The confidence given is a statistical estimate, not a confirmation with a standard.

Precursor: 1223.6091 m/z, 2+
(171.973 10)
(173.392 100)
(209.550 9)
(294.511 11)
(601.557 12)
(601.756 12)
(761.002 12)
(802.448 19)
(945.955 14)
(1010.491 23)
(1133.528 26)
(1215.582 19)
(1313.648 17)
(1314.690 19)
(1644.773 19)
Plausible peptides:
1) LVVDEPERLFDSEDLGELTNR, 0.60
Fragment ions: 802.448 [y(7)] | 1133.528 [y(10)] | 945.955 [y(16)^2] | 1010.491 [y(17)^2] | 1313.648 [b(11)] | 1644.773 [b(14)]

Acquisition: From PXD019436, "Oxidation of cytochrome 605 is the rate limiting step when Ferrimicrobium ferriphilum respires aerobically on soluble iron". The sample derives from Ferrimicrobium acidiphilum DSM 19497. Cells lysed in 1% SDS with sonication, reduced with TCEP, alkylated with iodoacetamide, chloroform-methanol precipitated, trypsin digested, SepPak cleaned, basic reverse phase fractionated into 12 fractions; nano C18 LC on Orbitrap Fusion, DDA HCD. Conditions of this sample: run type: fraction series; strain: DSM 19497; material: cells; fraction: basic reverse phase fraction 08. The sample was digested using trypsin. The peptide ions were fragmented by HCD; the mass spectrometer was Orbitrap Fusion.